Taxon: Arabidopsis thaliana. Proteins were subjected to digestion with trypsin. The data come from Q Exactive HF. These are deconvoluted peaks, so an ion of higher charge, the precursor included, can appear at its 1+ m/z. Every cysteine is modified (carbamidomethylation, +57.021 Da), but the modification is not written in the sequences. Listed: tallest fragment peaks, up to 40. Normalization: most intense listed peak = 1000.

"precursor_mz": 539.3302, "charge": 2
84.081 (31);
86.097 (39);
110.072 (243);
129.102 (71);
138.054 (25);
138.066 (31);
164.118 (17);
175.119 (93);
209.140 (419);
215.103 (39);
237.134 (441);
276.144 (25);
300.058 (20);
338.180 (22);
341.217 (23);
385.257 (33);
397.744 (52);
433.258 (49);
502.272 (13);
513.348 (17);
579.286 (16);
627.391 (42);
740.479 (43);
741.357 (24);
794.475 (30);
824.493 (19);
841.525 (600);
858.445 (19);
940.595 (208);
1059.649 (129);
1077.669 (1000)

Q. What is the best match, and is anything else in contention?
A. HVTINKPIR
Reliability: firm, 99%

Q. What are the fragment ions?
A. 175.119 y1, 385.257 y3, 513.348 y4, 627.391 y5, 740.479 y6, 841.525 y7, 940.595 y8, 237.134 b2, 338.180 b3, 824.493 y7-NH3, 433.258 b4-H2O, 209.140 a2, 84.081 immonium K-NH3, 86.097 immonium L/I, 110.072 immonium H

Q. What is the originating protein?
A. Polyadenylation and cleavage factor homolog 4 (PCFS4, Q0WPF2), residues 326 to 334.